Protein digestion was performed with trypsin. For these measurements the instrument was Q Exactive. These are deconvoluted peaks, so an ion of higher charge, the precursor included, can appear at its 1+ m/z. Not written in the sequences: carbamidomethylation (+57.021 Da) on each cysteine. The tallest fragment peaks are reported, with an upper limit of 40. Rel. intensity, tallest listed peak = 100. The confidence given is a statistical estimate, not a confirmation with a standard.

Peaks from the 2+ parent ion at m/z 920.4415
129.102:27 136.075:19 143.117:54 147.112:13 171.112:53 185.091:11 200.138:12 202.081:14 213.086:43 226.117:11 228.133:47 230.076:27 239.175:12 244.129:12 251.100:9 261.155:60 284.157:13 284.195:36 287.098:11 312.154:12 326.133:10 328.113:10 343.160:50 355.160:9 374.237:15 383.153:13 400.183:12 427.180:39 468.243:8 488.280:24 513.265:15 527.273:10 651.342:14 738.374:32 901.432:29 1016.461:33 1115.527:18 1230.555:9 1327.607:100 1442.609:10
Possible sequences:
1. GLINDPDVDYSYNINK | 99%
Error: -0.1 ppm
Matched intensity: 88%
Backbone bonds with an ion: 13 of 15
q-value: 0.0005
Protein match: Phospho-2-dehydro-3-deoxyheptonate aldolase (DASC09_006180, A0AAV5QEW4)
Stretches of unproven order: G1-L2, N4-D5
Peaks accounted for:
y1-H2O 129.102
immonium Y 136.075
a2 143.117
y1 147.112
b2 171.112
internal DP-CO 185.091
internal IN-CO 200.138
internal ND-CO 202.081
internal DP 213.086
internal IN 228.133
internal ND 230.076
y2-NH3 244.129
internal YS 251.100
y2 261.155
b3 284.195
internal PDV 312.154
internal DPD 328.113
internal IND 343.160
y3 374.237
internal DPDV 427.180
y4 488.280
b5 513.265
y5 651.342
y6 738.374
y7 901.432
y8 1016.461
y9 1115.527
y10 1230.555
y11 1327.607